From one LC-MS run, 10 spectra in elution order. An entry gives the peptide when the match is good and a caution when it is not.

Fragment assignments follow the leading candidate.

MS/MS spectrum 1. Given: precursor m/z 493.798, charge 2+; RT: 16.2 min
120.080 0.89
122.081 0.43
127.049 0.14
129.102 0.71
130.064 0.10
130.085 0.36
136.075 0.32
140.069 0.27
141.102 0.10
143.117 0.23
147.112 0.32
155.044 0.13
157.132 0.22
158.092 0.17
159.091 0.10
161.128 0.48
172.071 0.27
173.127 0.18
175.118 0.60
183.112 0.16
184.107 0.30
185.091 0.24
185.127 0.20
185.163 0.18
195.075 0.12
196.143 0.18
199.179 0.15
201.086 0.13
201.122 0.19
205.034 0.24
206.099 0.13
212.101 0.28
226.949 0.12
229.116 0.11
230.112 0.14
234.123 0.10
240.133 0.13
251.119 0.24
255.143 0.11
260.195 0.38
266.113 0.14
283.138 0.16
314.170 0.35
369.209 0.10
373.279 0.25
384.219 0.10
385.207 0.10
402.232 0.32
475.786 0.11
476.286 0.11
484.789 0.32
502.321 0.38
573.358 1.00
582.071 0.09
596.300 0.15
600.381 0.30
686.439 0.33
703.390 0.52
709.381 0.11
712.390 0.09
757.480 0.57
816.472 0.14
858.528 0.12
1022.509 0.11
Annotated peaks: 147.11: y1; 260.20: y2; 373.28: y3; 502.32: y4; 573.36: y5; 686.44: y6; 757.48: y7; 858.53: y8; 230.11: b2; 129.10: y1-H2O; 130.09: y1-NH3; 212.10: b2-H2O; 283.14: b3-H2O; 596.30: b6-H2O; 709.38: b7-H2O; 484.79: precursor-H2O++; 314.17: int LAE; 385.21: int ALAE
Proposed peptides: {"QTALAELLK": "75%"}

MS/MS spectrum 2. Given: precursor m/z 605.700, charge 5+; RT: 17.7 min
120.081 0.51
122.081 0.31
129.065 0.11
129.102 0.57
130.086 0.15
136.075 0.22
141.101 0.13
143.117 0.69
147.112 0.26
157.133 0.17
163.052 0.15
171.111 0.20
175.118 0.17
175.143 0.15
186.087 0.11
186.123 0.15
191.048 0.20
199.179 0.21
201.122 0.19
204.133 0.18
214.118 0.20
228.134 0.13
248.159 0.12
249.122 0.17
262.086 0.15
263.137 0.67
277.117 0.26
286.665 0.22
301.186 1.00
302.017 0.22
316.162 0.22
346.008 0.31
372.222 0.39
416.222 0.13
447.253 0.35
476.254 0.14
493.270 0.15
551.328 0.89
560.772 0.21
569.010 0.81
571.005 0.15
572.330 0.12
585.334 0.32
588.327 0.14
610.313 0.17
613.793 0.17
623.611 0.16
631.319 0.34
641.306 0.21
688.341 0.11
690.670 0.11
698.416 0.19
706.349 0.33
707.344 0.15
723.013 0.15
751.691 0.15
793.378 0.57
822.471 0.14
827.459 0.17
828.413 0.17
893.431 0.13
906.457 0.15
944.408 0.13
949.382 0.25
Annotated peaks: 147.11: y1; 204.13: y2; 301.19: y3; 372.22: y4; 585.33: y6; 698.42: y7; 827.46: y8; 613.79: b10++; 129.10: y1-H2O; 130.09: y1-NH3; 186.12: y2-H2O
Proposed peptides: {"KN[Deamidated]HKEEMSQLTGQNSGDVNVEINVAPGK": "45%", "KNHKEEMSQ[Deamidated]LTGQNSGDVNVEINVAPGK": "10%", "KNHKEEMSQLTGQN[Deamidated]SGDVNVEINVAPGK": "10%", "KNHKEEMSQLTGQNSGDVN[Deamidated]VEINVAPGK": "5%"}
The site of the modification is ambiguous.

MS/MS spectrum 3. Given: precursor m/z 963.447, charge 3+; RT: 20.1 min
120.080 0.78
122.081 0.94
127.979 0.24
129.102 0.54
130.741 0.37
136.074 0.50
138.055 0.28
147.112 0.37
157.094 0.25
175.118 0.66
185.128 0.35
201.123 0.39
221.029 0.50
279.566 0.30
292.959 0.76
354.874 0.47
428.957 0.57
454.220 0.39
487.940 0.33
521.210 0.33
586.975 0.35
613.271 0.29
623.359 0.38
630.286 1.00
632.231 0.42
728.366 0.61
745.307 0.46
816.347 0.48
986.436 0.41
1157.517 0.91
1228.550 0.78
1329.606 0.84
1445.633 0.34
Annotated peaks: 175.12: y1; 728.37: y6; 1157.52: y10; 1228.55: y11; 1329.61: y12; 630.29: b7; 1445.63: b15; 632.23: int P[Oxidation]GDSMQ; 120.08: immonium F
Proposed peptides: {"MGPSSAVP[Oxidation]GDSMQLAITAGNEEGFFTTR isolated at M+1": "80%", "MGPSSAVPGDSM[Oxidation]QLAITAGNEEGFFTTR isolated at M+1": "10%"}
The site of the modification is ambiguous.
Protein: Isoform C of Fibulin-1 (Fbln1, Q08879-2) | Protein positions: 608-635 | Taxon: Mus musculus

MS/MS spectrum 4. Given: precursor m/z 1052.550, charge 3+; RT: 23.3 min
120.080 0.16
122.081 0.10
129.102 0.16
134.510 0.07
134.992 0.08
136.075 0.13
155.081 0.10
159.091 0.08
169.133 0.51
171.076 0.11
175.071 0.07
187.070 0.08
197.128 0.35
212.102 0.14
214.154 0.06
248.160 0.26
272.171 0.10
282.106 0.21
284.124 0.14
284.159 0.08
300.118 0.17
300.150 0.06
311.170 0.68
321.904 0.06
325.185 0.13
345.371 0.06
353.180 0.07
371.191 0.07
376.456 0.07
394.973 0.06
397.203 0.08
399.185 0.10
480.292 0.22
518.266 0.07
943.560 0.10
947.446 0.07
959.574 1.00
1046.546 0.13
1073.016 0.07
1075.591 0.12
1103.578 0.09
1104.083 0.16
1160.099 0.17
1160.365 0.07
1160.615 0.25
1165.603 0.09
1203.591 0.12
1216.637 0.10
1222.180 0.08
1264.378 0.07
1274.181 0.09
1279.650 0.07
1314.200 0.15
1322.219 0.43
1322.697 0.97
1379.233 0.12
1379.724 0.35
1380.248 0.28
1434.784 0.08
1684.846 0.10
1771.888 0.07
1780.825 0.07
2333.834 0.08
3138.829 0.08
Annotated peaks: 272.17: y2; 959.57: y8; 480.29: y8++; 1046.55: y17++; 1103.58: y18++; 1160.10: y19++; 1216.64: y20++; 1322.22: y22++; 1379.23: y23++; 300.12: b3; 399.19: b4; 282.11: b3-H2O; 175.07: a2; 371.19: a4; 284.16: int SPV; 311.17: int PVN; 325.19: int PNI; 136.08: immonium Y; 159.09: immonium W; 1104.08: y18++ isotope; 1379.72: y23++ isotope
Proposed peptides: {"DSPVNPNILNWQALNYEIN[Deamidated]GYVVIRPR": "90%"}
Elemental formula: C143H219N39O42 | Protein: Serum amyloid P-component (Apcs, P12246) | Protein positions: 195-221 | Taxon: Mus musculus

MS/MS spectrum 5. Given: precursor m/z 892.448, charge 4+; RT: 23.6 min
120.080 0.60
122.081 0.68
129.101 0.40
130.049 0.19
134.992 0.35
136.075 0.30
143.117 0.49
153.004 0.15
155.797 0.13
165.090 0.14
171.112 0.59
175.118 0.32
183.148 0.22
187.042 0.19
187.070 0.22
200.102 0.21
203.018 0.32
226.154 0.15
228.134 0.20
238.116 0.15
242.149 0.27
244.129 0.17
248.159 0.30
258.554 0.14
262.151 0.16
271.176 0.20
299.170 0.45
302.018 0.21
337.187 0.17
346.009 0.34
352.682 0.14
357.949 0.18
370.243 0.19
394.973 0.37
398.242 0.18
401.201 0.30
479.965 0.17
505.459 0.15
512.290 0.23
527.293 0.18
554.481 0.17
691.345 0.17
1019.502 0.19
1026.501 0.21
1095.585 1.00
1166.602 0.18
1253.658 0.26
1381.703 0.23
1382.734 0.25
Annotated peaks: 175.12: y1; 262.15: y2; 512.29: y4; 1095.59: y9; 1253.66: y11; 1381.70: y13; 171.11: b2; 242.15: b3; 299.17: b4; 398.24: b5; 1019.50: b21-NH3++; 143.12: a2; 271.18: a4; 370.24: a5; 200.10: int AAG; 228.13: int AGV
Proposed peptides: {"VAAGVLCELAQDKEAADAIDAEGASAPLMELLHSR isolated at M+2": "90%"}
Elemental formula: C151H250N42O53S2 | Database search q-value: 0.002 | Protein: Junction plakoglobin (Jup, Q02257) | Protein positions: 603-637 | Taxon: Mus musculus

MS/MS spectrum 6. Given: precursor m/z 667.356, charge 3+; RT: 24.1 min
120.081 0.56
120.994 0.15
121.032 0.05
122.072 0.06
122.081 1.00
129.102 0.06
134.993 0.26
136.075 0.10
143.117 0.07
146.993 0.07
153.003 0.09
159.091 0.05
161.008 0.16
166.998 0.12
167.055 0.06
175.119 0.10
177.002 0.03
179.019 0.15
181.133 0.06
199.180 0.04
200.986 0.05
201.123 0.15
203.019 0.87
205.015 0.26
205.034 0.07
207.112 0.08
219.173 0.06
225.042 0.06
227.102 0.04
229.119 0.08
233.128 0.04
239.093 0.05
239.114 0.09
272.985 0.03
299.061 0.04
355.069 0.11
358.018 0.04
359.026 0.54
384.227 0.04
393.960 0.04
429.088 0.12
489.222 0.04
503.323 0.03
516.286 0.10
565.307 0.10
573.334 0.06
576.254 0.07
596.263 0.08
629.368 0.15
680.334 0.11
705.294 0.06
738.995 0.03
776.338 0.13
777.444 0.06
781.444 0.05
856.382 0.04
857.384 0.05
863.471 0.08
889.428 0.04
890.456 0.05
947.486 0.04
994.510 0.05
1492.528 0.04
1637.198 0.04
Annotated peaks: 175.12: y1; 489.22: y4; 576.25: y5; 705.29: y6; 776.34: y7; 889.43: y8; 229.12: b2; 201.12: a2
Proposed peptides: {"EVLLGIVGDLTIAESNCPR isolated at M+1": "80%"}

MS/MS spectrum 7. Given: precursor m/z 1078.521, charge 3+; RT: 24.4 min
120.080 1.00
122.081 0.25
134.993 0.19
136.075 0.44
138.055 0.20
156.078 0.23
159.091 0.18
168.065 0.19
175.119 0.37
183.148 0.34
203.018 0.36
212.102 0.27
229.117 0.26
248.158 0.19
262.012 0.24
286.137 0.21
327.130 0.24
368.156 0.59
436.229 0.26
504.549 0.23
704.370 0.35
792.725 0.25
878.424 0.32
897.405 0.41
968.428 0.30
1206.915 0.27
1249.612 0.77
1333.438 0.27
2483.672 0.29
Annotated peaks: 175.12: y1; 436.23: y3; 897.41: y8; 120.08: immonium F
Proposed peptides: {"GSLFQVASLQDCFLQQSEPLAATSTGDFNR isolated at M+3": "55%"}

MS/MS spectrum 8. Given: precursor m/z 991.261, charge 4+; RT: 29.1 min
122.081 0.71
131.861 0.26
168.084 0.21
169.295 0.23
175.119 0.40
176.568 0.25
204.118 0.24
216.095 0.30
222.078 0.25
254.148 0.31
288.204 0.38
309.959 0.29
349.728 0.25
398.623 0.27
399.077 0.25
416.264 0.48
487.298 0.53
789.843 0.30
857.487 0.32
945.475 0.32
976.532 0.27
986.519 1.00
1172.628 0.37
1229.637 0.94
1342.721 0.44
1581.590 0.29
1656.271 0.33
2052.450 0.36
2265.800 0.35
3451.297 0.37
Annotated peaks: 175.12: y1; 288.20: y2; 416.26: y3; 487.30: y4; 857.49: y7; 986.52: y8; 1172.63: y10; 1229.64: y11; 1342.72: y12; 976.53: y18-NH3++; 254.15: b3-H2O
Proposed peptides: {"ASLEGNLAETENRYCVQLSQIQGLIGSVEEQLAQLR isolated at M+2": "80%"}

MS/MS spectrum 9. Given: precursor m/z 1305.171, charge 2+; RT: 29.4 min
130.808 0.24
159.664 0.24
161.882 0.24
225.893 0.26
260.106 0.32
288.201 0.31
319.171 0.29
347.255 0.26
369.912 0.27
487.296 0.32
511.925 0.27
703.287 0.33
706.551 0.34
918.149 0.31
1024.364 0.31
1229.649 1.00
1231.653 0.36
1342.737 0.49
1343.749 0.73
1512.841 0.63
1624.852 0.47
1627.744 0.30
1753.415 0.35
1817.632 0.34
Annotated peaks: 288.20: y2; 487.30: y4; 1229.65: y11; 1342.74: y12; 1512.84: y14; 1343.75: y12 isotope
Proposed peptides: {"YCMQLSQIQGLIGSVEEQLAQLR isolated at M+2": "60%"}

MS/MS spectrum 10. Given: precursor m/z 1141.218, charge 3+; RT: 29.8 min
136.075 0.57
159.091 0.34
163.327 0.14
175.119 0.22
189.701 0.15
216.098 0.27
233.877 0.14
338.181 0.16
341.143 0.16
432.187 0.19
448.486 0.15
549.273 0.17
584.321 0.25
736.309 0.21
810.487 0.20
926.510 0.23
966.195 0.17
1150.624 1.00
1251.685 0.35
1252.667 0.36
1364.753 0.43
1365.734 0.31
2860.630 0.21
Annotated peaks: 175.12: y1; 338.18: y2; 584.32: y4; 810.49: y6; 1150.62: y9; 1251.69: y10; 1364.75: y11; 216.10: b2; 549.27: b5; 432.19: b4-H2O; 341.14: int PQD; 136.08: immonium Y; 159.09: immonium W
Proposed peptides: {"SQSFVGEFSDLYMWDYVLTPQDILFVYR isolated at M+3": "90%"}
Elemental formula: C162H228N34O46S | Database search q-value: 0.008 | Protein: Serum amyloid P-component (Apcs, P12246) | Protein positions: 167-194 | Taxon: Mus musculus

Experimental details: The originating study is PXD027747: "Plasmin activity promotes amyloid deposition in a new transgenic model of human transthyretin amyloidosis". Derived from Mus musculus. The peptides result from digestion with trypsin. Measured on Q Exactive (HCD).